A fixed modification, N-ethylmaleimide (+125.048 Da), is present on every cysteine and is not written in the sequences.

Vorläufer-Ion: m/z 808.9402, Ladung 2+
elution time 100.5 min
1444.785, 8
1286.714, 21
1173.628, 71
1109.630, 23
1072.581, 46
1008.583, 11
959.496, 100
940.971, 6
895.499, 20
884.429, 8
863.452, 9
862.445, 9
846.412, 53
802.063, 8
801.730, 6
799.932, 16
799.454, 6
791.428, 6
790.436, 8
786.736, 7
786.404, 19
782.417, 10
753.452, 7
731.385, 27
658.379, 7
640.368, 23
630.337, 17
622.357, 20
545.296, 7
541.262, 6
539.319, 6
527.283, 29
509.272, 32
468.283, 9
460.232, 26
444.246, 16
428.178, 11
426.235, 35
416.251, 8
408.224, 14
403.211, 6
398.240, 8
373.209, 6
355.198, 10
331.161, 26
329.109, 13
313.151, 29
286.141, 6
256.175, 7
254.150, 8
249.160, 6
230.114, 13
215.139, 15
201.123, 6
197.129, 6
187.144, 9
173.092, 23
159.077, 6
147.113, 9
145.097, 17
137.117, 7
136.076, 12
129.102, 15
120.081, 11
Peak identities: [(137.117, "y1-H2O"), (145.097, "a2"), (159.077, "internal GT"), (173.092, "b2"), (187.144, "internal TL-CO"), (197.129, "internal TL-H2O"), (215.139, "internal TL"), (230.114, "b3"), (256.175, "y2"), (313.151, "b4-H2O"), (331.161, "b4"), (373.209, "internal GTLT"), (403.211, "y3"), (416.251, "a5"), (426.235, "b5-H2O"), (444.246, "b5"), (460.232, "y4"), (527.283, "b6-H2O"), (545.296, "b6"), (630.337, "y6"), (640.368, "b7-H2O"), (658.379, "b7"), (731.385, "y7"), (753.452, "b8-H2O"), (782.417, "y8-CH4SO"), (799.932, "p-H2O 2+"), (846.412, "y8"), (895.499, "y9-CH4SO"), (959.496, "y9"), (1008.583, "y10-CH4SO"), (1072.581, "y10"), (1109.630, "y11-CH4SO"), (1173.628, "y11"), (1286.714, "y12"), (1444.785, "y14")]
Peptide matches:
#1 TAGTLTIIDTGIGM[Oxidation]TK[Label:13C(6)15N(2)]: 0.99
Modifications: oxidation on M14 and a heavy SILAC label on K16
Theoretical neutral mass: 1615.8582 Da
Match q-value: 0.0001
From protein: Heat shock protein 83 (Hsp83, P02828)
Protein positions: 73-88
Precursor neutral mass: 1615.866 Da

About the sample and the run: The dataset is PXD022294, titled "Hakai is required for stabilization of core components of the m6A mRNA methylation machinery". The analysed material came from Drosophila melanogaster. Experimental condition: strain: S2R+; material: cells; silac mix: Hakai knockdown (heavy) vs lacZ control knockdown (light), forward. Peptides were produced with trypsin as the protease. Acquisition details: instrument Q Exactive Plus, fragmentation HCD.